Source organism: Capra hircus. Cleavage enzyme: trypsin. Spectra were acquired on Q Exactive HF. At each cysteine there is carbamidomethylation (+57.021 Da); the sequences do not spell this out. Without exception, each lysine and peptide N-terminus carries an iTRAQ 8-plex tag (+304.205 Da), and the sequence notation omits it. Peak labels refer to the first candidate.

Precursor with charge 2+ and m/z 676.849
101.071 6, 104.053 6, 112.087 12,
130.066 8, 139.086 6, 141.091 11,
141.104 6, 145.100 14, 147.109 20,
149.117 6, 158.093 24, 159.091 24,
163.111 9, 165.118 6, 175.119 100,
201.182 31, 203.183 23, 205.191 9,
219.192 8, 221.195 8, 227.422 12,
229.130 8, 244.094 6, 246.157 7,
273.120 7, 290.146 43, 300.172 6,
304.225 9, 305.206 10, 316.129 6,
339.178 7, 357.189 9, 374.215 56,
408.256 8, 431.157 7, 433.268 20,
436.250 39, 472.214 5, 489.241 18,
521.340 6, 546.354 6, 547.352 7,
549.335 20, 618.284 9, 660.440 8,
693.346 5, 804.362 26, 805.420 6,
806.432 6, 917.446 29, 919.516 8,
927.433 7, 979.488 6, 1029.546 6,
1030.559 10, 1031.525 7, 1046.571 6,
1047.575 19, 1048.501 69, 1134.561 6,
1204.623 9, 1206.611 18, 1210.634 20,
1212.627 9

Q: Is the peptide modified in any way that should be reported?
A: Modifications to report: none.

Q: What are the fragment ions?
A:
imm. Q 101.071
imm. M 104.053
imm. R-NH3 112.087
y1-NH3 158.093
imm. W 159.091
y1 175.119
y2-NH3 229.130
internal-DQ 244.094
y2 246.157
internal-LW 300.172
internal-WE 316.129
y3-NH3 357.189
y3 374.215
a1 408.256
internal-WED 431.157
b1 436.250
y4-NH3 472.214
y4 489.241
a2 521.340
b2 549.335
y5 618.284
y6 804.362
y7 917.446
b5 979.488

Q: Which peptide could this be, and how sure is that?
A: MLWEDQAR [0.99]

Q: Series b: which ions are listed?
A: b1, b2 and b5.

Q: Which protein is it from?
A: Dehydrogenase/reductase SDR family member 4 (A0A8C2RCF6), residues 223 to 230; the same sequence is also encoded elsewhere (other genes: 2).

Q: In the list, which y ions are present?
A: y1, y2, y3, y4, y5, y6 and y7.